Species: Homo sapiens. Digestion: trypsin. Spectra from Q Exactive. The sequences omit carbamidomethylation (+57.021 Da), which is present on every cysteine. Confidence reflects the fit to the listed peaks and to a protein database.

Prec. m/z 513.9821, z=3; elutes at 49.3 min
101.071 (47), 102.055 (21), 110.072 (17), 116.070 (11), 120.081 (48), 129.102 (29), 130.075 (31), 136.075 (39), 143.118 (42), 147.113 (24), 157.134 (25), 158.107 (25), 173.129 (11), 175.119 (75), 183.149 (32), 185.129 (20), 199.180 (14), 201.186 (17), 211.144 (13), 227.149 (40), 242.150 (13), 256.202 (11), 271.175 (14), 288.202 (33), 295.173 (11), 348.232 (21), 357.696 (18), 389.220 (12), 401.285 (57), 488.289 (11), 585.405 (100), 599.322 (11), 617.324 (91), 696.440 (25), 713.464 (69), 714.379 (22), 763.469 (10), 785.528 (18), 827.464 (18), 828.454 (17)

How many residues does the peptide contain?
Number of residues: 13.

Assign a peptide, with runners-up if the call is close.
#1 KLM[Oxidation]VEPLQAILIR	near certain

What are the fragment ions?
{"imm. Q": 101.071, "imm. E": 102.055, "int AI-CO": 157.134, "y1": 175.119, "int PL-CO": 183.149, "int AI": 185.129, "int PL": 211.144, "int LQ": 242.150, "y2-NH3": 271.175, "y2": 288.202, "b6^2": 357.696, "b3": 389.220, "y3": 401.285, "b4": 488.289, "y5": 585.405, "b5-H2O": 599.322, "b5": 617.324, "y6-NH3": 696.440, "y6": 713.464, "b6": 714.379, "b7-CH4SO": 763.469, "b7": 827.464}